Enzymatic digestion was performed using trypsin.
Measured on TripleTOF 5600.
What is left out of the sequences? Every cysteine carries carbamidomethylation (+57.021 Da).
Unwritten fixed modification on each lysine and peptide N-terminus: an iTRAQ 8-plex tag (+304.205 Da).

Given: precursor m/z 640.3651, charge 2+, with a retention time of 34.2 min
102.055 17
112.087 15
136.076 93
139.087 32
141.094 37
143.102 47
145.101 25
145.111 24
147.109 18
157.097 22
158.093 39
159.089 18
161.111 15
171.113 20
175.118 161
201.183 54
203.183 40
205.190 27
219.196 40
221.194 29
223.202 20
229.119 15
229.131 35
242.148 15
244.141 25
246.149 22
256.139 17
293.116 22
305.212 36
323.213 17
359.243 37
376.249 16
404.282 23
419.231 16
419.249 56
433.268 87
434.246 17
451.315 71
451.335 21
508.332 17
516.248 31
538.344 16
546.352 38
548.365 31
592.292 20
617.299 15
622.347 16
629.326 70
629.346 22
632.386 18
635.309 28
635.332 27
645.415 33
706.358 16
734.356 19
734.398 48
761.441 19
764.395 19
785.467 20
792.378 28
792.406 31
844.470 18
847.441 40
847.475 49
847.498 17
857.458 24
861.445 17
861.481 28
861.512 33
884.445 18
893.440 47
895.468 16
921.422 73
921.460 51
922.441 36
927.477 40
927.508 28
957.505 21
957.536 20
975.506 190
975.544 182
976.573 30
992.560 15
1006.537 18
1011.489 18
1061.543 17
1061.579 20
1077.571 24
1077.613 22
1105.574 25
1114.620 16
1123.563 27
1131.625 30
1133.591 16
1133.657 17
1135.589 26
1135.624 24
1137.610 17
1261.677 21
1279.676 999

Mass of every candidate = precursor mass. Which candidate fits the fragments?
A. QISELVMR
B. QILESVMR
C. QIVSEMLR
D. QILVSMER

The answer is C, QIVSEMLR. How many b and y ions match? 5 for A, 5 for B, 9 for C and 6 for D.

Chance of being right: 98%
Annotated peaks: imm. E at 102.055, imm. R-NH3 at 112.087, y1-NH3 at 158.093, y1 at 175.118, intact tag at 305.212, y3 at 419.249, b1 at 433.268, b2 at 546.352, y5-H2O at 617.299, y5 at 635.309, b3 at 645.415, y6 at 734.398, b5-NH3 at 844.470, y7 at 847.475, b5 at 861.512, b6-NH3 at 975.506